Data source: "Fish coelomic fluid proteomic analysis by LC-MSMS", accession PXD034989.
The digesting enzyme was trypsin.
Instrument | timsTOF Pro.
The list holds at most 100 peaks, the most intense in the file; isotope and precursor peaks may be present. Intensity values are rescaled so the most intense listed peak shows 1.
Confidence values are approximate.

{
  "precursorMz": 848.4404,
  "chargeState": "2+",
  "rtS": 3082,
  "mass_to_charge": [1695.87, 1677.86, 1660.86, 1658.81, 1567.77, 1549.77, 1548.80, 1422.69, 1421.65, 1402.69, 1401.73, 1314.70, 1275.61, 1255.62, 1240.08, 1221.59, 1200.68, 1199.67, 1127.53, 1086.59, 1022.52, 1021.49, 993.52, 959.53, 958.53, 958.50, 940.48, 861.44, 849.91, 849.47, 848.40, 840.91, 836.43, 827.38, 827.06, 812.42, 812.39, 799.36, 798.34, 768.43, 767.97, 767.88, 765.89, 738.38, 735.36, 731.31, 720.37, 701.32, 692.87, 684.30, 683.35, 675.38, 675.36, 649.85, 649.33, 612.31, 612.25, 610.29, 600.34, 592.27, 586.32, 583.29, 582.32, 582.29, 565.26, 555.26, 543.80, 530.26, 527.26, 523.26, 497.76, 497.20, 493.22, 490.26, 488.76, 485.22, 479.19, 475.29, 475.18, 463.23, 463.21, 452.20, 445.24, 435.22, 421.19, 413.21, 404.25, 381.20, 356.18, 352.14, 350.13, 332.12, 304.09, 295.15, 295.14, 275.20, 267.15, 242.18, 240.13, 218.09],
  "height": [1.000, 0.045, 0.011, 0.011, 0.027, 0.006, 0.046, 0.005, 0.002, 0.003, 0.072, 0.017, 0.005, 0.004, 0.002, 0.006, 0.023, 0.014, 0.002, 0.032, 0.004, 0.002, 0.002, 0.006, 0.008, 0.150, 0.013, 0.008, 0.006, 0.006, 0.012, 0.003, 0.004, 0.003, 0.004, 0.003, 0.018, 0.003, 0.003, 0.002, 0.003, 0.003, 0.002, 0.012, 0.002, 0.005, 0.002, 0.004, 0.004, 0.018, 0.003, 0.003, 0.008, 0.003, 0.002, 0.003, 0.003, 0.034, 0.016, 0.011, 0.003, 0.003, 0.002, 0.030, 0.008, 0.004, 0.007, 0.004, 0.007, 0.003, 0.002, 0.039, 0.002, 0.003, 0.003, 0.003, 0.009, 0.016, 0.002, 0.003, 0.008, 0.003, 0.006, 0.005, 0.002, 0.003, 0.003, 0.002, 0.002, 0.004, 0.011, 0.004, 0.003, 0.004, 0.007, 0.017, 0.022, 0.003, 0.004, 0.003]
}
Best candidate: FFSDLKPWAEAEKK
Chance of being right: 0.99
Molecular formula: C81H118N18O22; Calculated mass: 1694.8668 Da; Error: -0.3 ppm; Share of listed intensity explained: 82%; Bonds covered: 12 of 13; Stretches of unproven order: A9-E10
Peak assignments: 267.15 a2; 275.20 y2; 295.14 b2; 332.12 internal FSD-H2O; 350.13 internal FSD; 404.25 y3; 475.29 y4; 479.19 b4-H2O; 497.20 b4; 543.80 y9 2+; 555.26 internal PWAEA; 582.29 a5; 583.29 a5 13C; 586.32 y5-H2O; 592.27 b5-H2O; 600.34 y10 2+; 610.29 b5; 675.36 y6; 684.30 internal PWAEAE; 720.37 b6-H2O; 738.38 b6; 765.89 y13-H2O 2+; 861.44 y7; 940.48 y8-H2O; 958.50 y8; 1086.59 y9; 1199.67 y10; 1221.59 b10; 1275.61 b11-NH3; 1314.70 y11; 1401.73 y12; 1548.80 y13; 1549.77 b13; 1695.87 precursor